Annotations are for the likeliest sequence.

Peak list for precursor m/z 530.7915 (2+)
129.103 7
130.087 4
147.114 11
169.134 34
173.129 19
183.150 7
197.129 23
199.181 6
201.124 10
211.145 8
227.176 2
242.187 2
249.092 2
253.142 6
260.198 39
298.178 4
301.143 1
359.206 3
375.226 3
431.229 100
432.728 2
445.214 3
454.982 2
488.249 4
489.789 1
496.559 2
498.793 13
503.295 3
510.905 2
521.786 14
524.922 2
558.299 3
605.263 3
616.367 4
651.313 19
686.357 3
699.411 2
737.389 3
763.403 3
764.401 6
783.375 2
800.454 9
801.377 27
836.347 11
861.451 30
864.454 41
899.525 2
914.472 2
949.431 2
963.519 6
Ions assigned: 129.103 is y1-H2O; 130.087 is y1-NH3; 147.114 is y1; 169.134 is a2; 173.129 is internal VT-CO; 197.129 is b2; 201.124 is internal VT; 242.187 is y2-H2O; 249.092 is internal TM(ox); 260.198 is y2; 298.178 is b3; 375.226 is y3; 432.728 is y7²⁺; 445.214 is b4; 498.793 is parent-CH4SO²⁺; 521.786 is parent-H2O²⁺; 558.299 is b5; 616.367 is y5; 686.357 is b6; 699.411 is y6-CH4SO; 737.389 is b7-CH4SO; 763.403 is y6; 783.375 is b7-H2O; 800.454 is y7-CH4SO; 801.377 is b7; 864.454 is y7; 899.525 is y8-CH4SO; 914.472 is b8; 963.519 is y8
Leading candidate: PVTM(ox)LQDIK
Confidence: 99%
Molecular formula: C46H81N11O15S
Calculated monoisotopic mass: 1059.5634 Da
Matched intensity: 57%
Cleavages seen: 8 of 8
Order not shown by the fragments: none

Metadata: The biological source of the sample is Homo sapiens. The fragmentation method was HCD.